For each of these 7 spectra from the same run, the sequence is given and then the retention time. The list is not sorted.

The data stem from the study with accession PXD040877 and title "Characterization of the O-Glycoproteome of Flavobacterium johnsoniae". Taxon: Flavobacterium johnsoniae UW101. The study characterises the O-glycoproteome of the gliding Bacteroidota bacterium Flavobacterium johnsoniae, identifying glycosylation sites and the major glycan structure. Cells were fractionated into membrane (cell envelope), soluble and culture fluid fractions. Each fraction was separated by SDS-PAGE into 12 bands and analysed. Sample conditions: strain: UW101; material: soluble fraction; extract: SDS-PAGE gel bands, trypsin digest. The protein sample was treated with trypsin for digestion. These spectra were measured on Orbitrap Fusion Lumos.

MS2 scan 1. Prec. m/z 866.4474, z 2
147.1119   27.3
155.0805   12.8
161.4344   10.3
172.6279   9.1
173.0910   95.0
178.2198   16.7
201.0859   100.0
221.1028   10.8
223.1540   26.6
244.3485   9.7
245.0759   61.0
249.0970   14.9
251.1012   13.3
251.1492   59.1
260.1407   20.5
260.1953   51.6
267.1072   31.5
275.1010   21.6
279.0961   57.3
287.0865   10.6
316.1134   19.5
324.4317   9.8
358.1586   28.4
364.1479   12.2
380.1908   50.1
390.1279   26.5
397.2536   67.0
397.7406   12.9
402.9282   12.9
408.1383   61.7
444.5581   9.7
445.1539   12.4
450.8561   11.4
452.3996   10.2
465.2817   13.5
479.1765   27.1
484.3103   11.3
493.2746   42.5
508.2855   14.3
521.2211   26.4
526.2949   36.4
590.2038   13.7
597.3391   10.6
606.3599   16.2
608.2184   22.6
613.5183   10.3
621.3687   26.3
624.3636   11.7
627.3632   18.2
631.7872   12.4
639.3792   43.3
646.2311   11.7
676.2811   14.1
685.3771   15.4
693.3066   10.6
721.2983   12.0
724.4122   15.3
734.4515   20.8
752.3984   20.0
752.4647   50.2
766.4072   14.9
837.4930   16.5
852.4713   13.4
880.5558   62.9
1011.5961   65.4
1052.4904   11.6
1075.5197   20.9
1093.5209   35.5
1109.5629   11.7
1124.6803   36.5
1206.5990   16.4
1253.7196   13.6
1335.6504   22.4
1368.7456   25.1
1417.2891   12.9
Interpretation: AEYDELMKLIEHLK
Reliability: near certain, 99%
Ions assigned: 147.11 y1, 173.09 a2, 201.09 b2, 223.15 internal HL-28, 245.08 internal DE, 249.10 internal EH-18, 251.10 internal YD-28, 251.15 internal HL, 260.14 internal MK, 260.20 y2, 267.11 internal EH, 279.10 internal YD, 358.16 internal DEL, 364.15 b3, 380.19 internal IEH, 390.13 internal EYD-18, 397.25 y3, 408.14 internal EYD, 479.18 b4, 484.31 internal KLIE, 493.27 internal LIEH, 508.29 y4-18, 521.22 internal YDEL, 526.29 y4, 590.20 b5-18, 608.22 b5, 621.37 y5-18, 627.36 y10^2+, 639.38 y5, 693.31 a6, 721.30 b6, 734.45 y6-18, 752.46 y6, 766.41 y12^2+, 880.56 y7, 1011.60 y8, 1093.52 b9, 1124.68 y9, 1206.60 b10, 1253.72 y10, 1335.65 b11, 1368.75 y11
RT: 41.8 min

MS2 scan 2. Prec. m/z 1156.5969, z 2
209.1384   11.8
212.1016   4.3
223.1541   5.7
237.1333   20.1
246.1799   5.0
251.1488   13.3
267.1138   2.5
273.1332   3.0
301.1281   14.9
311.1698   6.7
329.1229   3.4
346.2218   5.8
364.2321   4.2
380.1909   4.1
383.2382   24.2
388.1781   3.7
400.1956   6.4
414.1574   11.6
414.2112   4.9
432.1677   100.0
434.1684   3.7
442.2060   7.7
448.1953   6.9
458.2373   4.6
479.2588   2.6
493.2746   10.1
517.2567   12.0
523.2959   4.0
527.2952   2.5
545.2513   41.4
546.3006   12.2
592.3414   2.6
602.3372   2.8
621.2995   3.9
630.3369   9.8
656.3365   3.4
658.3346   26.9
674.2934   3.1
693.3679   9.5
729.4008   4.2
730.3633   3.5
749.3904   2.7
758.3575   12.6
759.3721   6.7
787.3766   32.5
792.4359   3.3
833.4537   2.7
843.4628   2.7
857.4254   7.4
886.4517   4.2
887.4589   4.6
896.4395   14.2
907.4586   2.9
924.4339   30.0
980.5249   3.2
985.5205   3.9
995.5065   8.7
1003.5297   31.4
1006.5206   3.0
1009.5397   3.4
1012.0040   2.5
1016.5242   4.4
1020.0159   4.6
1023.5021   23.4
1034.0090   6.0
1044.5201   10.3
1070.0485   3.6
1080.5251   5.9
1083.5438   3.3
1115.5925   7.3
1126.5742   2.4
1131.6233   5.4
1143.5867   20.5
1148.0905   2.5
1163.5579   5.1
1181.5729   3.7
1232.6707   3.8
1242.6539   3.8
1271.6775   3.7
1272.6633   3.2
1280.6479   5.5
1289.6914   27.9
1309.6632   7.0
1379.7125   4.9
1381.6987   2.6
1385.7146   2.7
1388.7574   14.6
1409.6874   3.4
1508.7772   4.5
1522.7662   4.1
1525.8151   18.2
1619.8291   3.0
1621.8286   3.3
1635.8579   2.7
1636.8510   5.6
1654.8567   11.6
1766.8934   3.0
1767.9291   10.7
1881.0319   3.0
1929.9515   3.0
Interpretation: MYHLLEHVGTKPNVFYHVK
Reliability: near certain, 99%
Ions assigned: 209.14 internal HV-28, 212.10 internal PN, 223.15 internal HL-28, 237.13 internal HV, 246.18 y2, 251.15 internal HL, 267.11 a2, 273.13 internal YH-28, 301.13 internal YH, 311.17 internal PNV, 364.23 internal HLL, 380.19 internal LEH, 383.24 y3, 400.20 internal YHV, 414.16 b3-18, 414.21 internal YHL, 432.17 b3, 448.20 internal FYH, 458.24 internal PNVF, 479.26 internal LEHV, 493.27 internal HLLE, 517.26 a4, 527.30 internal YHLL, 545.25 b4, 546.30 y4, 621.30 internal PNVFY, 630.34 a5, 658.33 b5, 693.37 y5, 758.36 internal PNVFYH, 787.38 b6, 792.44 y6, 896.44 a7, 924.43 b7, 995.51 a8, 1003.53 y8, 1009.54 y17^2+, 1023.50 b8, 1034.01 b17^2+, 1080.53 b9, 1083.54 b18^2+, 1131.62 y9, 1148.09 prec-17^2+, 1163.56 b10-18, 1181.57 b10, 1232.67 y10, 1271.68 y11-18, 1272.66 y11-17, 1289.69 y11, 1309.66 b11, 1388.76 y12, 1525.82 y13, 1619.83 b14, 1636.85 y14-18, 1654.86 y14, 1766.89 b15, 1767.93 y15, 1881.03 y16, 1929.95 b16
RT: 28.1 min

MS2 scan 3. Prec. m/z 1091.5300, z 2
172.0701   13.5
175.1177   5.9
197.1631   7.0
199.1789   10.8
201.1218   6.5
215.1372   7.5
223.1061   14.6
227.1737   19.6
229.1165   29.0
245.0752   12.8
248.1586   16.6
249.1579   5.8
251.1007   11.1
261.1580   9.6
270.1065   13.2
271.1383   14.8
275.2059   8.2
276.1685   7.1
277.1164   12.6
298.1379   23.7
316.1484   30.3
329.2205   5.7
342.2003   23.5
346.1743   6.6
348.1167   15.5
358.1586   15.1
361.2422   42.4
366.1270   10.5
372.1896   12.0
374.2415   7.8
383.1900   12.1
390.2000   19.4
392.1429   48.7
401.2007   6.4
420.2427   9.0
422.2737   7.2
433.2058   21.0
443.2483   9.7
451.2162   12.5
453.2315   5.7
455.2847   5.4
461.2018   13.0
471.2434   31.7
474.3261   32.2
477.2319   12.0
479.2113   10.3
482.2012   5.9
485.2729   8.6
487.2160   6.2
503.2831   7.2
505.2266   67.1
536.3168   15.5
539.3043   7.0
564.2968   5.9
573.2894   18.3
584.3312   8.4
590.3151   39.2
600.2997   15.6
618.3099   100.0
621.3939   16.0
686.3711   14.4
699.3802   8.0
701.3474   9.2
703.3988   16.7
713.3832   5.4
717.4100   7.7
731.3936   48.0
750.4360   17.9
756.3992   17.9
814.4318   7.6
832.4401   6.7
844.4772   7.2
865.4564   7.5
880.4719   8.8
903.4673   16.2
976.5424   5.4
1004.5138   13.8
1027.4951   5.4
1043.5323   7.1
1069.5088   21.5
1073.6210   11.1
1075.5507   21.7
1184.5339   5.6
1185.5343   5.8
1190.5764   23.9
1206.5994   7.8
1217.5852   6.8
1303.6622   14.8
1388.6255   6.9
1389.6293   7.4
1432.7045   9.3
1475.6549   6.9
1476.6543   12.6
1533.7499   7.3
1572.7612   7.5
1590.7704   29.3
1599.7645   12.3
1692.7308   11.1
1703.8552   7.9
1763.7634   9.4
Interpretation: LDSYLGTEIDATFGYNFKK
Reliability: near certain, 99%
Ions assigned: 201.12 a2, 229.12 b2, 275.21 y2, 298.14 b3-18, 316.15 b3, 348.12 internal DSY-18, 358.16 internal EID, 366.13 internal DSY, 401.20 internal LGTE, 422.27 y3, 451.22 a4, 461.20 b4-18, 479.21 b4, 482.20 internal FGYN, 536.32 y4, 699.38 y5, 756.40 y6, 903.47 y7, 1004.51 y8, 1075.55 y9, 1190.58 y10, 1303.66 y11, 1432.70 y12, 1533.75 y13, 1572.76 y14-18, 1590.77 y14, 1703.86 y15
RT: 39.2 min

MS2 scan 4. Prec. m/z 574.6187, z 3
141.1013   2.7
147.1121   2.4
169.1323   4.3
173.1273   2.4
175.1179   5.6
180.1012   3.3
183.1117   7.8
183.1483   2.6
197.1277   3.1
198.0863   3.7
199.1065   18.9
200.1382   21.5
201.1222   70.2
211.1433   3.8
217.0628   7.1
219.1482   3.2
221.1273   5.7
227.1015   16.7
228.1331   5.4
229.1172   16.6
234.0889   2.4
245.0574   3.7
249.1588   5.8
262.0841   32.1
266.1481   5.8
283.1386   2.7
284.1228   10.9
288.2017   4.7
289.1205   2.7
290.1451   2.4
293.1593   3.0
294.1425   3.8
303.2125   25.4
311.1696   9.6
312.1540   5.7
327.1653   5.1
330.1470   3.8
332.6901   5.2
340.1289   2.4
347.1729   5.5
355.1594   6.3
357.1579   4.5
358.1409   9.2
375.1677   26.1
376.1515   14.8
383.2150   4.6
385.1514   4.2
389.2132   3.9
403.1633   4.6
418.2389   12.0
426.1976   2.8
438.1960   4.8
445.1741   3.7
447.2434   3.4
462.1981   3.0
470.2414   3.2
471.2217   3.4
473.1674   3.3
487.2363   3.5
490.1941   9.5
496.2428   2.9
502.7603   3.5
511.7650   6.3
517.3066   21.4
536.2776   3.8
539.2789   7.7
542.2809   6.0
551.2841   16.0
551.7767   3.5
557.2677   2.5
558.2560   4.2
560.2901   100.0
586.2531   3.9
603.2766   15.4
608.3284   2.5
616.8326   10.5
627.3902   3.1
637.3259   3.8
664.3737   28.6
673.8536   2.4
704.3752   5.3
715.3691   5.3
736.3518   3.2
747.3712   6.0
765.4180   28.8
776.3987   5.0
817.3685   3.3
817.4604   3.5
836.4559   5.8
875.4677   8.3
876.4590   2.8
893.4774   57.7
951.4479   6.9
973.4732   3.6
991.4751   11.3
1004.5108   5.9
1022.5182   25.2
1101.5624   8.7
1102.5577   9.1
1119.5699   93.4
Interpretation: DLM(+15.99)NIPEGATFVDRK
Reliability: near certain, 99%
Ions assigned: 147.11 y1, 183.15 internal IP-28, 199.11 internal PE-28, 200.14 internal NI-28, 201.12 a2, 211.14 internal IP, 227.10 internal PE, 228.13 internal NI, 229.12 b2, 234.09 internal M(+15.99)N-28, 262.08 internal M(+15.99)N, 284.12 internal PEG, 303.21 y2, 312.15 b3-64, 332.69 y5^2+, 355.16 internal PEGA, 358.14 b3-18, 375.17 internal LM(+15.99)N, 376.15 b3, 383.22 y6^2+, 418.24 y3, 426.20 b4-64, 447.24 y8^2+, 462.20 a4, 473.17 b4-17, 490.19 b4, 502.76 y9-18^2+, 511.77 y9^2+, 517.31 y4, 536.28 y14^3+, 539.28 b5-64, 551.28 y10-18^2+, 551.78 y10-17^2+, 560.29 y10^2+, 586.25 b5-17, 603.28 b5, 616.83 y11^2+, 664.37 y5, 673.85 y12^2+, 715.37 y13-64^2+, 747.37 y13^2+, 765.42 y6, 836.46 y7, 875.47 y8-18, 876.46 y8-17, 893.48 y8, 1004.51 y9-18, 1022.52 y9, 1101.56 y10-18, 1102.56 y10-18 isotope, 1119.57 y10
RT: 31.5 min

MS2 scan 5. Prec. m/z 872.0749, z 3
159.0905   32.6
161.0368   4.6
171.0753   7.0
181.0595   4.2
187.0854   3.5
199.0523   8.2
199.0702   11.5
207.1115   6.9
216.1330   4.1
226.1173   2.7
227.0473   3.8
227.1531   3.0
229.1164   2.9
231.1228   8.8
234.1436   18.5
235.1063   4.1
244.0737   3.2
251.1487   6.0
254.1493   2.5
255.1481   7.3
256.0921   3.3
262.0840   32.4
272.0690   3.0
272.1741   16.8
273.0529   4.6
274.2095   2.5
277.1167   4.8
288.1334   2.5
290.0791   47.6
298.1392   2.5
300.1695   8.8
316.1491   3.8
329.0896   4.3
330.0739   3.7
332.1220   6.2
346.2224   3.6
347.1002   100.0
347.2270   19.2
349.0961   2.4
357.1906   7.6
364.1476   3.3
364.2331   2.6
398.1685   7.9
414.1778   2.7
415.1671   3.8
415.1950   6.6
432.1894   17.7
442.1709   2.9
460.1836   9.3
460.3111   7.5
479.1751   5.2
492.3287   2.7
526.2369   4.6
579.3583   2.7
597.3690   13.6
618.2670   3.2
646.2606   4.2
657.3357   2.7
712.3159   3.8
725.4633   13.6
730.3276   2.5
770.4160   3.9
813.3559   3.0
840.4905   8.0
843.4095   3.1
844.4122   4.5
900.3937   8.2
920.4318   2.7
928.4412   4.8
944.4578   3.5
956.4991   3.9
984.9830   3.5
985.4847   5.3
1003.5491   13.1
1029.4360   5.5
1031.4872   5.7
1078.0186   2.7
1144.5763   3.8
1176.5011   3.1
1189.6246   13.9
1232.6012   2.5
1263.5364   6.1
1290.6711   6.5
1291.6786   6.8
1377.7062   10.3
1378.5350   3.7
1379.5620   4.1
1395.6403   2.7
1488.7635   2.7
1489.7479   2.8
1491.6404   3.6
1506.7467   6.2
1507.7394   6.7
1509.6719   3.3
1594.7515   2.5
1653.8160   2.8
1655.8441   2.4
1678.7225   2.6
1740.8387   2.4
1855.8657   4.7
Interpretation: C(+57.02)EGIWLDSFESTWYDKHILSK
Reliability: near certain, 99%
Ions assigned: 159.09 imm(W), 207.11 internal SF-28, 216.13 y2-18, 229.12 internal LD, 234.14 y2, 235.11 internal SF, 251.15 internal HI, 262.08 a2, 272.07 b2-18, 272.17 internal IW-28, 277.12 internal FE, 288.13 internal TW, 290.08 b2, 298.14 internal LDS-18, 300.17 internal IW, 316.15 internal LDS, 329.09 b3-18, 347.10 b3, 347.23 y3, 357.19 internal GIW, 364.15 internal SFE, 364.23 internal HIL, 415.20 internal WLD, 432.19 a4, 442.17 b4-18, 460.18 b4, 460.31 y4, 479.18 internal DSFE, 492.33 internal KHIL, 579.36 y5-18, 597.37 y5, 618.27 a5, 646.26 b5, 725.46 y6, 840.49 y7, 928.44 y15^2+, 984.98 y16^2+, 985.48 y16^2+ isotope, 1003.55 y8, 1078.02 y17^2+, 1189.62 y9, 1290.67 y10, 1291.68 y10 isotope, 1377.71 y11, 1506.75 y12, 1507.74 y12 isotope, 1653.82 y13, 1740.84 y14, 1855.87 y15
RT: 39.5 min

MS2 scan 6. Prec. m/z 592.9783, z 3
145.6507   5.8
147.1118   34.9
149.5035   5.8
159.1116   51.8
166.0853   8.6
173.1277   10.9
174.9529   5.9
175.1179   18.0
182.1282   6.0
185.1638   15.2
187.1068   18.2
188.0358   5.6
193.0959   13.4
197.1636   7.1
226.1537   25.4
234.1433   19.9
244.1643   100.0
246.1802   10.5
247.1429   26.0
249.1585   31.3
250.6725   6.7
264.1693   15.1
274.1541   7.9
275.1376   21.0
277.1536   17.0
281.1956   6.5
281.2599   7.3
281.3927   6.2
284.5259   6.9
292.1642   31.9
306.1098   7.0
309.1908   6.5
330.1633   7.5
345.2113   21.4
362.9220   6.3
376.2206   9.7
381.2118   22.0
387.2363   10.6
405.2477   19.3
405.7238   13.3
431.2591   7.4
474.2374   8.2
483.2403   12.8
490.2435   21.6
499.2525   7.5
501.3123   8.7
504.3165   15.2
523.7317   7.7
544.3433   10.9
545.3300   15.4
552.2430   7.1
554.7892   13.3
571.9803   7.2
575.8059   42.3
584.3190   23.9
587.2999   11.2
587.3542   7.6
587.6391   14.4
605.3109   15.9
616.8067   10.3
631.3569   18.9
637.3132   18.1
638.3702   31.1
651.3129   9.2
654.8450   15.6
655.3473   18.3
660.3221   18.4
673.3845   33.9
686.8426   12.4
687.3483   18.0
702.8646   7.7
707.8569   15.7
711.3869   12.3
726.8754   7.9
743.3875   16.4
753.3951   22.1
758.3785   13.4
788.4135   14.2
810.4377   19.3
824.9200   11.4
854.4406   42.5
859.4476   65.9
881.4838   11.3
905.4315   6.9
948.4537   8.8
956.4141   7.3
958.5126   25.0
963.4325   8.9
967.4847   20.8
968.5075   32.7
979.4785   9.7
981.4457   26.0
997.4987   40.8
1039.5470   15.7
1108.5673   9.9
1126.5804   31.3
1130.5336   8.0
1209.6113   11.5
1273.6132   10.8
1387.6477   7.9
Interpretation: KYIVM(+15.99)SASAHQSLTPK
Reliability: near certain, 99%
Ions assigned: 147.11 y1, 226.15 y2-18, 244.16 y2, 264.17 a2, 274.15 b2-18, 275.14 b2-17, 292.16 b2, 306.11 internal M(+15.99)SA, 345.21 y3, 376.22 internal YIV, 387.24 b3-18, 405.25 b3, 405.72 y7^2+, 504.32 b4, 545.33 y5, 554.79 y11-18^2+, 587.30 prec-17^3+, 587.35 b5-64, 587.64 prec-17^3+ isotope, 605.31 y12-64^2+, 616.81 b11^2+, 637.31 y12^2+, 651.31 b12-18^2+, 654.85 y13-64^2+, 655.35 y13-64^2+ isotope, 660.32 b12^2+, 673.38 y6, 686.84 y13^2+, 687.35 y13^2+ isotope, 707.86 b13-18^2+, 711.39 y14-64^2+, 743.39 y14^2+, 758.38 b14-18^2+, 810.44 y7, 824.92 y15^2+, 881.48 y8, 967.48 b9, 968.51 y9, 1039.55 y10, 1108.57 y11-18, 1126.58 y11, 1209.61 y12-64, 1273.61 y12
RT: 22.4 min

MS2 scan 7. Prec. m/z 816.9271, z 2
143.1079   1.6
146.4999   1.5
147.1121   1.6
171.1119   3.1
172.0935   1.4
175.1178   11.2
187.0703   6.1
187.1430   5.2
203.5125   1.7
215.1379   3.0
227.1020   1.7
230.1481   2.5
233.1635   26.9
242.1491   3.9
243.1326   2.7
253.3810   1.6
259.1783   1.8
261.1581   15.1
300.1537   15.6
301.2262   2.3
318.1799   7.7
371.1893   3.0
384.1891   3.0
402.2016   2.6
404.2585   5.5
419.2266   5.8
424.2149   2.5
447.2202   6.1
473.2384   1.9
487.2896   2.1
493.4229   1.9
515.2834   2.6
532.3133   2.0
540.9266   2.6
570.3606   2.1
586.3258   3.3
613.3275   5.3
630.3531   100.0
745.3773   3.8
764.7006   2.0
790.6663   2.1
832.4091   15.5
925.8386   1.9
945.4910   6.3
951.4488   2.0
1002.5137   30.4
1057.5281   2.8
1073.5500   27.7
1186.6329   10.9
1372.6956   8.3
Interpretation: FLGELAGISDPETKR
Reliability: near certain, 99%
Ions assigned: 171.11 internal LG, 175.12 y1, 187.07 internal GE, 215.14 internal EL-28, 227.10 internal PE, 230.15 internal TK, 233.16 a2, 242.15 internal LAG, 243.13 internal EL, 261.16 b2, 300.15 internal LGE, 318.18 b3, 371.19 internal GELA, 404.26 y3, 419.23 a4, 447.22 b4, 613.33 b6-18, 630.35 y5, 745.38 y6, 832.41 y7, 945.49 y8, 1002.51 y9, 1073.55 y10, 1186.63 y11, 1372.70 y13
RT: 32.8 min